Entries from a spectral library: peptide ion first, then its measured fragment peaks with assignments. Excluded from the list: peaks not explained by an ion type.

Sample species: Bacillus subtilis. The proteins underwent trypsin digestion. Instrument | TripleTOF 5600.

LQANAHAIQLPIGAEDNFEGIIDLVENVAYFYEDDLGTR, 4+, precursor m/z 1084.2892
```
311.139  10 <internal YF>
325.151  6 <internal VEN-H2O>
328.186  7 <internal DLV>
333.189  28 <y3>
339.203  10 <internal QLP>
342.204  11 <internal IID>
343.162  14 <internal VEN>
399.224  9 <internal GIID>
446.273  87 <y4>
457.232  6 <internal DLVE>
468.248  11 <internal PIGAE>
474.257  14 <b9++>
530.799  8 <b10++>
561.301  46 <y5>
579.324  12 <b11++>
583.274  15 <internal PIGAED>
635.330  19 <b6>
676.327  36 <y6>
678.370  7 <a7>
689.343  8 <b7-NH3>
706.365  44 <b7>
787.362  9 <y7-H2O>
805.370  47 <y7>
819.449  45 <b8>
930.486  11 <b9-NH3>
947.508  62 <b9>
968.433  100 <y8>
1043.567  12 <b10-NH3>
1045.528  10 <b20++>
1060.592  92 <b10>
1097.499  6 <y9-H2O>
1098.502  7 <y9-H2O isotope>
1115.504  98 <y9>
1270.729  16 <b12>
1278.567  79 <y10>
1327.757  6 <b13>
1349.604  86 <y11>
1398.800  7 <b14>
1448.665  8 <y12>
1562.708  10 <y13>
1691.756  8 <y14>
```
How sure: confident